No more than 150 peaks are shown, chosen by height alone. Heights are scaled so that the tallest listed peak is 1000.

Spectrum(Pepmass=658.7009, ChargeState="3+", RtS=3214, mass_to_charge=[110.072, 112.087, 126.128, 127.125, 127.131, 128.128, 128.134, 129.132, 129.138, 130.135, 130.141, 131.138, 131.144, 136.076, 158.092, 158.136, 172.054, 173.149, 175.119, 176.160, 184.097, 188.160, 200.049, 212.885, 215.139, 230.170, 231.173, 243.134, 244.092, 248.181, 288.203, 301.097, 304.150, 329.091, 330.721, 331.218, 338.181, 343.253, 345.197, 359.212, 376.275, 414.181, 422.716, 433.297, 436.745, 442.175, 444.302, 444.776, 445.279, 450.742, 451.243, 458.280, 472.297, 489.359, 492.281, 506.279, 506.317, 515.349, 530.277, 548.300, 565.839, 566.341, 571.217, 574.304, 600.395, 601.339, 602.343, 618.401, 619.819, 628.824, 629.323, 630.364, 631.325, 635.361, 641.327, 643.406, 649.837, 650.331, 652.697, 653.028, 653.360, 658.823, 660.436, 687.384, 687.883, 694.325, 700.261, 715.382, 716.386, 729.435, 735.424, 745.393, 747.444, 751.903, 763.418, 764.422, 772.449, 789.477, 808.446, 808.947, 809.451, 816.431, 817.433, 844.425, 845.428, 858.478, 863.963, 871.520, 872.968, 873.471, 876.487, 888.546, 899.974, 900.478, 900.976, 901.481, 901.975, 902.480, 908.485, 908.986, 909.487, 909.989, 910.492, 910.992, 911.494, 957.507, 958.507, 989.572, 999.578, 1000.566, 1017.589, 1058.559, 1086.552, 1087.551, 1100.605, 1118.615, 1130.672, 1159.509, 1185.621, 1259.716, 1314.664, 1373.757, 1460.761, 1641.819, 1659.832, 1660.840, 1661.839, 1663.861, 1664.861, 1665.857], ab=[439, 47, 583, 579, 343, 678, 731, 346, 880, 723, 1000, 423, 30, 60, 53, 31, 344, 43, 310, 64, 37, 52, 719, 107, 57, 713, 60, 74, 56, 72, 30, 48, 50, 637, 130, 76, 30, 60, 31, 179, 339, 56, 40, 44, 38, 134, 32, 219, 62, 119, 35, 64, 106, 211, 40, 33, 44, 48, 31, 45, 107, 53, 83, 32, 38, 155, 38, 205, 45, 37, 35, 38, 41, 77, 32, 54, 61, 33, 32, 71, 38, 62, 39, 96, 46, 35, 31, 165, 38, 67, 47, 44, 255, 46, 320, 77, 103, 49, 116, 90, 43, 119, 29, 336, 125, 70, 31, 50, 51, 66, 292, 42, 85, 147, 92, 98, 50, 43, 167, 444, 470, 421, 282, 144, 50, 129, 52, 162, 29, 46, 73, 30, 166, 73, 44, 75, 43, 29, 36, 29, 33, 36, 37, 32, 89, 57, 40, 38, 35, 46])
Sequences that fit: {"(+229.16)-ELENELEVEQK(+229.16)R": "99%"}
Modified residues: a TMT 6/10/11-plex tag on the N-terminus and a TMT 6/10/11-plex tag on K11; Chemical formula: C79[13C]8H146N20[15N]2O29; Calculated monoisotopic mass: 1973.0835 Da; Precursor mass error: -1.3 ppm; Matched intensity: 54%; Bonds covered: 10 of 11; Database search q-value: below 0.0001; Observed mass: 1973.081 Da; Stretches of unproven order: Q10-K11
Marked peaks: 175.119 [y1], 660.436 [y3], 330.721 [y3^2], 789.477 [y4], 888.546 [y5], 444.776 [y5^2], 1017.589 [y6], 1130.672 [y7], 565.839 [y7^2], 1259.716 [y8], 630.364 [y8^2], 1373.757 [y9], 687.384 [y9^2], 751.903 [y10^2], 808.446 [y11^2], 359.212 [b1], 472.297 [b2], 601.339 [b3], 715.382 [b4], 844.425 [b5], 957.507 [b6], 1086.552 [b7], 1185.621 [b8], 1314.664 [b9], 158.092 [y1-NH3], 515.349 [y2-NH3], 643.406 [y3-NH3], 772.449 [y4-NH3], 871.520 [y5-NH3], 999.578 [y6-H2O], 1000.566 [y6-NH3], 331.218 [a1], 444.302 [a2], 816.431 [a5], 1058.559 [a7], 652.697 [p-H2O^3], 653.028 [p-NH3^3], 112.087 [immonium R-NH3], 230.170 [cleaved tag], 126.128 [reporter ion], 127.125 [reporter ion], 127.131 [reporter ion], 128.128 [reporter ion], 128.134 [reporter ion], 129.132 [reporter ion], 129.138 [reporter ion], 130.135 [reporter ion], 130.141 [reporter ion], 131.138 [reporter ion], 131.144 [reporter ion], 231.173 [cleaved tag isotope], 445.279 [y5^2 isotope], 566.341 [y7^2 isotope], 602.343 [b3 isotope], 653.360 [p-NH3^3 isotope], 687.883 [y9^2 isotope], 716.386 [b4 isotope], 808.947 [y11^2 isotope], 809.451 [y11^2 2nd isotope], 817.433 [a5 isotope], 845.428 [b5 isotope], 958.507 [b6 isotope], 1087.551 [b7 isotope]

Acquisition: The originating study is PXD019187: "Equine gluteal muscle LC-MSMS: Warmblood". The sample is from Equus caballus. Conditions of this sample: strain: Warmblood; material: gluteus medius muscle; mixed groups: myofibrillar myopathy and control horses in one TMT10 set; extract: RIPA buffer protein extract, tryptic peptides. Peptides were generated by digestion with trypsin. For these measurements the instrument was Q Exactive HF.